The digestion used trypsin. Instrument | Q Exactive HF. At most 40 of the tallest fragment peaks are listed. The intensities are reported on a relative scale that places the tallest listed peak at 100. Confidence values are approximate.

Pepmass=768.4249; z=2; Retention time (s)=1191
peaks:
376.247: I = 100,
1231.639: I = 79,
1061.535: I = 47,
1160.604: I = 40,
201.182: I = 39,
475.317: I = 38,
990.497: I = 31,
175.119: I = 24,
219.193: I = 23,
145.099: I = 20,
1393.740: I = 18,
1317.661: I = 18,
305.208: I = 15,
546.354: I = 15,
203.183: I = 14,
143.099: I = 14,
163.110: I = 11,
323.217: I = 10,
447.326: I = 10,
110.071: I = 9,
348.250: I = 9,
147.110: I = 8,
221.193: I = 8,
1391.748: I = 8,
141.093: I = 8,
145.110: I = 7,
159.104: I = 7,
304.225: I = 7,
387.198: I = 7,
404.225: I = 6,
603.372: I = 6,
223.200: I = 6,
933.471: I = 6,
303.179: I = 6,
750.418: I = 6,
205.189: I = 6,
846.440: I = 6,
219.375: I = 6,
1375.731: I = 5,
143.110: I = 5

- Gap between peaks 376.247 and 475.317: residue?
  For a gap of 99.070, the match is valine (V), with residue mass 99.068.

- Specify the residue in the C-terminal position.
  That is arginine (R).

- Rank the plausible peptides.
  [+304.2054]-AVAGSGQASVTQR, almost certain

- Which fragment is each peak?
  175.119 y1 | 303.179 y2 | 348.250 a1 | 376.247 b1 | 387.198 y3-NH3 | 404.225 y3 | 447.326 a2 | 475.317 b2 | 546.354 b3 | 603.372 b4 | 846.440 y8 | 933.471 y9 | 990.497 y10 | 1061.535 y11 | 1160.604 y12